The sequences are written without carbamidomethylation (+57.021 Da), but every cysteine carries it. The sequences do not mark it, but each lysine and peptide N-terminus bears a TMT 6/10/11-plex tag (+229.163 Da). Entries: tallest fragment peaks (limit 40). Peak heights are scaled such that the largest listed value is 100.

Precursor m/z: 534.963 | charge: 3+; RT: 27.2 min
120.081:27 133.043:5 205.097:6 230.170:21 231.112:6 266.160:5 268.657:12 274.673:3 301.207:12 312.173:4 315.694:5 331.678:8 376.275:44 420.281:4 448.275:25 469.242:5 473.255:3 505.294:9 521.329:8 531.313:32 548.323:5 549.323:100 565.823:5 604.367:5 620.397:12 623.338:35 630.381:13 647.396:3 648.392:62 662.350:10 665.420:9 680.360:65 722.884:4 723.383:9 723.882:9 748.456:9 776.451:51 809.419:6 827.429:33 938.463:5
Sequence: AFTVQFGSCK (0.99)
Molecular formula: C67[13C]8H117N15[15N]2O19S
Bond coverage: 9 of 9
Neutral mass: 1601.867 Da
Fragment assignments:
120.081 27 imm(F)
133.043 5 imm(C(cam))
205.097 6 internal FG
230.170 21 tag ion
231.112 6 ?
266.160 5 ?
268.657 12 y2(2+)
274.673 3 ?
301.207 12 b1
312.173 4 y3(2+)
315.694 5 ?
331.678 8 y4-H2O(2+)
376.275 44 y1
420.281 4 a2
448.275 25 b2
469.242 5 y6-H2O(2+)
473.255 3 ?
505.294 9 ?
521.329 8 a3
531.313 32 b3-H2O
548.323 5 ?
549.323 100 b3
565.823 5 ?
604.367 5 ?
620.397 12 a4
623.338 35 y3
630.381 13 b4-H2O
647.396 3 ?
648.392 62 b4
662.350 10 y4-H2O
665.420 9 ?
680.360 65 y4
722.884 4 ?
723.383 9 ?
723.882 9 ?
748.456 9 a5
776.451 51 b5
809.419 6 y5-H2O
827.429 33 y5
938.463 5 y6-NH3

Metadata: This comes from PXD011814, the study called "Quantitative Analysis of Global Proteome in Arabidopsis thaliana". Source species: Arabidopsis thaliana. Liquid nitrogen grinding, urea lysis, TCA precipitation, trypsin digestion, TMT 6-plex labelling, high pH RP-HPLC into 18 fractions, nanoLC-MS/MS on Q Exactive with EASY-nLC 1000. Recorded for this sample: material: seedling. The digest was prepared with trypsin. MS/MS on Q Exactive, fragmentation by HCD.